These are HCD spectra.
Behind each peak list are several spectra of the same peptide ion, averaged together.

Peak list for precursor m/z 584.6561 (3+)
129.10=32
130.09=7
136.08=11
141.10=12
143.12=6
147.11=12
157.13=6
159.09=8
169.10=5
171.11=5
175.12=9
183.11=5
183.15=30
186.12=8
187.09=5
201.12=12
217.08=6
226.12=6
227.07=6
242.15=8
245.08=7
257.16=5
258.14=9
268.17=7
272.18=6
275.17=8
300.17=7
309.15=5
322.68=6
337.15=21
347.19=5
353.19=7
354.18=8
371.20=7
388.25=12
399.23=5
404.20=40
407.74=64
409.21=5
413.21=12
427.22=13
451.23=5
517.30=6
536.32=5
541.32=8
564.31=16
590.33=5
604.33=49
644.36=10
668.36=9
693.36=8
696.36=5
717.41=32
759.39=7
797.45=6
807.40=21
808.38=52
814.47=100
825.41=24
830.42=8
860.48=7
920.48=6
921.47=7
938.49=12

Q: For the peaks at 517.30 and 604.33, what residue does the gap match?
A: Gap of 87.03 observed, consistent with residue mass 87.03 for serine (S).

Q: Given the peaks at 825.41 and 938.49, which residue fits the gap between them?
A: For a gap of 113.08, the match is leucine or isoleucine (L/I), with residue mass 113.08.

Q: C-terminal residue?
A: Lysine (K).

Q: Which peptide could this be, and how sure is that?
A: QGK[+57.0215]PLEDLPLSELQK [90%]; [+57.0215]-QGKPLEDLPLSELQK [5%]
Positional isomers that this scan does not fully resolve.

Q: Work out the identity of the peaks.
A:
129.10,y1-H2O
130.09,y1-NH3
147.11,y1
183.11,int. LS-H2O
201.12,int. LS
217.08,int. SE
226.12,b4-NH3++
227.07,int. ED-H2O
242.15,int. LQ
245.08,int. ED
257.16,y2-H2O
258.14,y2-NH3
275.17,y2
353.19,b3-H2O
354.18,b3-NH3
371.20,b3
388.25,y3
404.20,b7-H2O++
407.74,y7++
413.21,b7++
427.22,int. PLSE
451.23,b4-NH3
517.30,y4
564.31,b5-NH3
604.33,y5
668.36,int. PLSELQ
693.36,b6-NH3
717.41,y6
807.40,b7-H2O
808.38,b7-NH3
814.47,y7
825.41,b7
920.48,b8-H2O
921.47,b8-NH3
938.49,b8

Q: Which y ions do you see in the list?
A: y1, y2, y3, y4, y5, y6 and y7.

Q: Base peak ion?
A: Peak m/z 814.47 -> y7: the last 7 residues (PLSELQK), charge 1+.

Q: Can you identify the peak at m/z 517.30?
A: For m/z 517.30, the assignment is y4: the last 4 residues (ELQK), charge 1+.